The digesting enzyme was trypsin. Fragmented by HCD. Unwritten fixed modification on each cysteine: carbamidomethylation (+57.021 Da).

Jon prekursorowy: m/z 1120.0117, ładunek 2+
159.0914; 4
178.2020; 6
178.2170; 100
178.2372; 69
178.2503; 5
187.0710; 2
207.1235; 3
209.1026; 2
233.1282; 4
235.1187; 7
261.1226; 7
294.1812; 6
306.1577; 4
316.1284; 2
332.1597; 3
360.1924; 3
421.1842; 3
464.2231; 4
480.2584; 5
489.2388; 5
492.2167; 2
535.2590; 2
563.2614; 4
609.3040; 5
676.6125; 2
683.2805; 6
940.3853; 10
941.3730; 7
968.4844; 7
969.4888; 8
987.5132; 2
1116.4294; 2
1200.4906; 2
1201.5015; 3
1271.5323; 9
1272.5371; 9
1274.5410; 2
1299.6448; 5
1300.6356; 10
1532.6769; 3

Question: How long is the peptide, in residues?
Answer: Number of residues: 19.

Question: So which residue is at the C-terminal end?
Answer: K, that is, lysine.

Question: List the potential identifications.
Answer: GEAPHADFDPYAPYVEWFK (almost certain)

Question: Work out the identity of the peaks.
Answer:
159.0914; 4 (imm W)
178.2020; 6 (unknown)
178.2170; 100 (unknown)
178.2372; 69 (unknown)
178.2503; 5 (unknown)
187.0710; 2 (b2)
207.1235; 3 (unknown)
209.1026; 2 (unknown)
233.1282; 4 (unknown)
235.1187; 7 (unknown)
261.1226; 7 (unknown)
294.1812; 6 (y2)
306.1577; 4 (unknown)
316.1284; 2 (unknown)
332.1597; 3 (unknown)
360.1924; 3 (unknown)
421.1842; 3 (unknown)
464.2231; 4 (a5)
480.2584; 5 (y3)
489.2388; 5 (unknown)
492.2167; 2 (b5)
535.2590; 2 (a6)
563.2614; 4 (b6)
609.3040; 5 (y4)
676.6125; 2 (unknown)
683.2805; 6 (unknown)
940.3853; 10 (b9)
941.3730; 7 (unknown)
968.4844; 7 (y7)
969.4888; 8 (y7 13C)
987.5132; 2 (unknown)
1116.4294; 2 (unknown)
1200.4906; 2 (b11)
1201.5015; 3 (unknown)
1271.5323; 9 (b12)
1272.5371; 9 (b12 13C)
1274.5410; 2 (unknown)
1299.6448; 5 (y10)
1300.6356; 10 (unknown)
1532.6769; 3 (unknown)

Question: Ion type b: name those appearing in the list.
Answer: b2, b5, b6, b9, b11 and b12.

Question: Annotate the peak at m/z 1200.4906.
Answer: mz=1200.4906; ion=b11; description=the first 11 residues (GEAPHADFDPY), charge 1+

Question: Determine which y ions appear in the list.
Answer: y2, y3, y4, y7 and y10.

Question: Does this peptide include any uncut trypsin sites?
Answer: No.